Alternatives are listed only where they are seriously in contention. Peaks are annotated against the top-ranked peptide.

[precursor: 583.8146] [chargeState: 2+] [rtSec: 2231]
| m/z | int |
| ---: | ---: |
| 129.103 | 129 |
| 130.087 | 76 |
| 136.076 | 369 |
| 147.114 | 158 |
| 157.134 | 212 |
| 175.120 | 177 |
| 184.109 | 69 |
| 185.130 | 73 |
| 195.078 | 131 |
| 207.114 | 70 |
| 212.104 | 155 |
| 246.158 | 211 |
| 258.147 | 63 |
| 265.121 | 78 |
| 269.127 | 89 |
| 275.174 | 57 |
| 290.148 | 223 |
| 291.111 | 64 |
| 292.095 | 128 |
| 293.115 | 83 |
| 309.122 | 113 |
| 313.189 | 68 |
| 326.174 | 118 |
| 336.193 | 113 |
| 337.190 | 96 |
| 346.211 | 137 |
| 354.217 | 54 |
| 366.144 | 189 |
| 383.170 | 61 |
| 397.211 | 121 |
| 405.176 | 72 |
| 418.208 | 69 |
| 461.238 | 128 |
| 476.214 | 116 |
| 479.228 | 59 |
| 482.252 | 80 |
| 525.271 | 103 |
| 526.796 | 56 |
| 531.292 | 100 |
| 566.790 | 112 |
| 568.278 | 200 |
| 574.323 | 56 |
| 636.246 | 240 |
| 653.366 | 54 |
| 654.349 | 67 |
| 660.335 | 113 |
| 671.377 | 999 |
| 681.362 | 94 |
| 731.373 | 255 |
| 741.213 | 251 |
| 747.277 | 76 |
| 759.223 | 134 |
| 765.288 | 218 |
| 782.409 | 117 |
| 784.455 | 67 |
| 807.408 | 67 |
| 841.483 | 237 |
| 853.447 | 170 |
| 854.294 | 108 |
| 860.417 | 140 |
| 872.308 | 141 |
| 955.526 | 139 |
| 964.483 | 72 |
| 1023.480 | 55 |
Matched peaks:
- 147.114: y1 +K
- 275.174: y2 +Q
- 346.211: y3 +A
- 461.238: y4 +D
- 574.323: y5 +L
- 671.377: y6 +P
- 336.193: y6^2
- 784.455: y7 +L
- 841.483: y8 +G
- 955.526: y9 +N
- 526.796: y10^2 +P
- 212.104: b2 +NP
- 383.170: b4 +NG
- 129.103: y1-18
- 130.087: y1-17
- 258.147: y2-17
- 653.366: y6-18
- 654.349: y6-17
- 195.078: b2-17
- 309.122: b3-17
- 366.144: b4-17
- 479.228: b5-17
- 184.109: a2
- 269.127: internal PNG
- 326.174: internal PLD
- 397.211: internal PLDA
- 525.271: internal PLDAQ
Ranked matches: {"NPNGLPLDAQK": 0.99}
PTMs: none
Formula: C50H83N15O17
Calculated mass: 1165.6091 Da
Bonds covered: 10 of 10
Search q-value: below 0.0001
Protein match: Retinol-binding protein (RBP4, A0A6J2D9M0)
Protein positions: 158-168
Species: Zalophus californianus
Measured neutral mass: 1165.615 Da
Order not fixed by the main ion series: none
Further peaks fit a co-eluting peptide: AAYEAELGDAR [z=2] - y1 175.120, y2 246.158, y4 418.208, y5 531.292, y6 660.335, y7 731.373, y8 860.417, y9 1023.480

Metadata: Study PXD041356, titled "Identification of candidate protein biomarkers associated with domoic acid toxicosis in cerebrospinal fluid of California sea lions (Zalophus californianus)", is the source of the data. The sample was taken from Zalophus californianus. The sample: material: cerebrospinal fluid; setting: stranded animals in rehabilitation, collected post-mortem. The digesting enzyme was trypsin. The instrument used was Orbitrap Fusion Lumos.